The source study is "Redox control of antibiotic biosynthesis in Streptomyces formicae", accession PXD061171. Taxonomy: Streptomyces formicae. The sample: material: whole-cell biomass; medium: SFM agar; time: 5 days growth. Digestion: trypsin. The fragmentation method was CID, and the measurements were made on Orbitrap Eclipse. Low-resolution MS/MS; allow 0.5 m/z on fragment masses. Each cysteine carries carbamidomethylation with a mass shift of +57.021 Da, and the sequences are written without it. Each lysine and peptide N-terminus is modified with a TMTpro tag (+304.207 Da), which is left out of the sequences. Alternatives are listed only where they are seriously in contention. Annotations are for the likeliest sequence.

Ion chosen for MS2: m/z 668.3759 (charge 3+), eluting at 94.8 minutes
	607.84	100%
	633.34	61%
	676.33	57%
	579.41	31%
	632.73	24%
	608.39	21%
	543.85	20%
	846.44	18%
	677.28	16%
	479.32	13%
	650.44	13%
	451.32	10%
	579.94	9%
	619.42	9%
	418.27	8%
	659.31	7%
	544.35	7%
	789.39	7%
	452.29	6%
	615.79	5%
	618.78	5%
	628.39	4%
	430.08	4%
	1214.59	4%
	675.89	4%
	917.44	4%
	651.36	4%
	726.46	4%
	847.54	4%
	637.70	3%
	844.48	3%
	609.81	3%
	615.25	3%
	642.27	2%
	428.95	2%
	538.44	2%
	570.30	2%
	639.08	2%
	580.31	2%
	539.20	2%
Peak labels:
418.27 b1
479.32 b6²⁺
543.85 b7²⁺
570.30 b8-H2O²⁺
579.41 b8²⁺ or y4
607.84 b9²⁺
628.39 b3
659.31 y5-NH3
676.33 y5
677.28 y5+i
789.39 y6
844.48 b5
846.44 y7
847.54 y7+i
917.44 y8
1214.59 b9
Leading candidate: IPLSELEAGIPFEQR
Confidence in the match: very strong
Modifications: only the fixed ones; Theoretical neutral mass: 2002.1060 Da; Matched intensity: 59%; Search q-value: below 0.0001; Protein match: Glycine dehydrogenase (decarboxylating) (gcvP, A0A291Q3R1); Protein positions: 7-21; Neutral mass: 2002.106 Da